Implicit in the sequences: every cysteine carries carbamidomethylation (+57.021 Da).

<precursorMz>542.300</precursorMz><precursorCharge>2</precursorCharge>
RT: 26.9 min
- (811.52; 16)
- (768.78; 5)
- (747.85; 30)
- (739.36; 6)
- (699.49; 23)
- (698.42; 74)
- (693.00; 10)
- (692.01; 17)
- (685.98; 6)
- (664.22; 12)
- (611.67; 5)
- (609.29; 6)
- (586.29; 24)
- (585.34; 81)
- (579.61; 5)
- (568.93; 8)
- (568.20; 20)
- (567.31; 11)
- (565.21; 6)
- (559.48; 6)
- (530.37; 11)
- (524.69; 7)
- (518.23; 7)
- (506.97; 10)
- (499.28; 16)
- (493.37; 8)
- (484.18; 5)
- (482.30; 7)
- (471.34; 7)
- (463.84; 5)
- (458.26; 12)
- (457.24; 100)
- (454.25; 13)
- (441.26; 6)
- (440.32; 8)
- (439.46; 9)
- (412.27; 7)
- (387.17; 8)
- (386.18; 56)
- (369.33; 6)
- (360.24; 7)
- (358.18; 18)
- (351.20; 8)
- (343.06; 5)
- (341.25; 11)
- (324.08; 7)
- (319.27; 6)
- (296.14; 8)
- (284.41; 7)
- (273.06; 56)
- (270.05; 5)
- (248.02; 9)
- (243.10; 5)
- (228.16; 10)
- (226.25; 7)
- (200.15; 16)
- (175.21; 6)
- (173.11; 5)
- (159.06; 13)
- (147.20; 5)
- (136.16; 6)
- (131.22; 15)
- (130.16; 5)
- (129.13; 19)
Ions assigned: a2 131.22, b2 159.06, y1 175.21, b3 273.06, a4 358.18, y3 360.24, b4 386.18, b4 M+1 387.17, y4 457.24, y4 M+1 458.26, b5-17 482.30, b5 499.28, y5-18 567.31, y5 585.34, y5 M+1 586.29, b6-18 609.29, y6 698.42, y6 M+1 699.49, y7 811.52
Match: SANLIQPQGR [99%]
Modified residues: none
Share of listed intensity explained: 58%
Cleavages seen: 7 of 9
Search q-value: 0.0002

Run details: Origin (species): Methylorubrum extorquens PA1. Recorded for this sample: strain: PA1; material: bacterial cells. Proteolysis: trypsin. Spectra from Orbitrap Fusion, fragmentation method HCD. Fragment masses are of low resolution, good to about 0.5 m/z.